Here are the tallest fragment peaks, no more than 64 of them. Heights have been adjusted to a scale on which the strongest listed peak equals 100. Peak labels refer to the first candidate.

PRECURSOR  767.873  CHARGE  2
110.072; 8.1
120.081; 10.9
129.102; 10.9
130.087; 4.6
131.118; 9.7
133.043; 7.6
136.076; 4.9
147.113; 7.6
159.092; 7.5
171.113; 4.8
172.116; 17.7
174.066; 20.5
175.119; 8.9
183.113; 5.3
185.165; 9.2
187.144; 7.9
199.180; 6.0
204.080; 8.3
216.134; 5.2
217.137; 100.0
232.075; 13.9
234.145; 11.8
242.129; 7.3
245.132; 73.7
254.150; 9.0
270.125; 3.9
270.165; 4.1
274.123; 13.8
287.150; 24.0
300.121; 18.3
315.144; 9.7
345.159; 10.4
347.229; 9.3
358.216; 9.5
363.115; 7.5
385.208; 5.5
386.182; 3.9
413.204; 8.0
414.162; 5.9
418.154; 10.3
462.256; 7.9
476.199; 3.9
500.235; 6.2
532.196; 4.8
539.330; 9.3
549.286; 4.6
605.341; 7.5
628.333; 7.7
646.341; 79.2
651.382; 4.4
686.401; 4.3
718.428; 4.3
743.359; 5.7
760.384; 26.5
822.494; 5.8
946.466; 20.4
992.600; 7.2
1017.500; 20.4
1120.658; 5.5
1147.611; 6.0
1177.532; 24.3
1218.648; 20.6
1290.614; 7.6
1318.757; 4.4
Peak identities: y(1) +K (147.113), y(2) +S (234.145), y(3) +L (347.229), y(4) +D (462.256), y(5) +S (549.286), y(6) +P (646.341), y(7) +N (760.384), y(8) +W (946.466), y(9) +A (1017.500), y(10) +C(cam) (1177.532), y(11) +I (1290.614), b(2) +ML (245.132), b(3) +I (358.216), y(1)-H2O (129.102), y(1)-NH3 (130.087), y(2)-H2O (216.134), y(6)-H2O (628.333), y(7)-NH3 (743.359), b(4)-H2O (500.235), a(2) (217.137), internal C(cam)A-CO (204.080), internal C(cam)A (232.075), internal IC(cam) (274.123), internal PSD (300.121), internal IC(cam)A (345.159), internal PSDL (413.204), internal NPSD (414.162), internal C(cam)AW (418.154), internal C(cam)AWN (532.196), immonium C(cam) (133.043), immonium W (159.092)
Candidate: MLIC(cam)AWNPSDLSK
Estimated confidence: 99%
Competing matches: none
Intensity explained: 67%
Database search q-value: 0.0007
Measured neutral mass: 1533.731 Da

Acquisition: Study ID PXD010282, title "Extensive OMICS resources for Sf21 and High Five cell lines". The study's record names Spodoptera frugiperda and Trichoplusia ni. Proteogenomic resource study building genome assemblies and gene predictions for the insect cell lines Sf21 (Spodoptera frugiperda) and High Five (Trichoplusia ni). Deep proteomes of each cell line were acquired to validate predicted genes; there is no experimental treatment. Sample conditions: strain: Sf21; material: cells; extract: tryptic peptides, high pH reversed-phase prefractionated; method: MaxQuant Andromeda peak list, HCD FTMS. Digestion: trypsin. The software merged each recognised isotope cluster into one peak at charge 1.